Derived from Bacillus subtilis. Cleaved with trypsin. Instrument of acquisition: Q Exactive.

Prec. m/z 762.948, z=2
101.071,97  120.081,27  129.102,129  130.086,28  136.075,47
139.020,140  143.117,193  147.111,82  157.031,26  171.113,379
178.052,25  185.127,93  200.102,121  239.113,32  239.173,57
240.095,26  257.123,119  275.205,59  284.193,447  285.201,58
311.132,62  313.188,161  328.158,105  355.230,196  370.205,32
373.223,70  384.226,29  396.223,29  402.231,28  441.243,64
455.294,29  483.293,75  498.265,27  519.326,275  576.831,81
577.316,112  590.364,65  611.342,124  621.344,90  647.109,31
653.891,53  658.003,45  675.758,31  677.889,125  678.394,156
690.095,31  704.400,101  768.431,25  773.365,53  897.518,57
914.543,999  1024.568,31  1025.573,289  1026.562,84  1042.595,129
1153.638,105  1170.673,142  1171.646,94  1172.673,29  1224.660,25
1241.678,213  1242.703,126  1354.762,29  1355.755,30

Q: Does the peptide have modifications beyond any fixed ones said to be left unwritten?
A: None.

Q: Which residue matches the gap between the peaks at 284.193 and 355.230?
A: The interval measures 71.037 and matches alanine (A), residue mass 71.037.

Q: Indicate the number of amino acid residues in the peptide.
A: A total of 14 residues.

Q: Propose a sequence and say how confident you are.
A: AVIAQQPINAPFKK, 99%

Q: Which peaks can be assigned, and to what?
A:
ion	m/z
imm Q	101.071
imm F	120.081
y1-18	129.102
y1-17	130.086
a2	143.117
y1	147.111
b2	171.113
int(IA)	185.127
int(AQ)	200.102
int(QQ)	257.123
y2	275.205
b3	284.193
int(AQQ)	328.158
b4	355.230
int(PFK)	373.223
int(PINA)	396.223
int(IAQQ)	441.243
a5	455.294
b5	483.293
y4	519.326
y10-17^2	577.316
y5	590.364
b6	611.342
y11^2	621.344
y12^2	677.889
y12^2 iso1	678.394
y6	704.400
y8-17	897.518
y8	914.543
y9-17	1025.573
y9	1042.595
y10-17	1153.638
y10	1170.673
y11-17	1224.660
y11	1241.678
y12	1354.762
y12 iso1	1355.755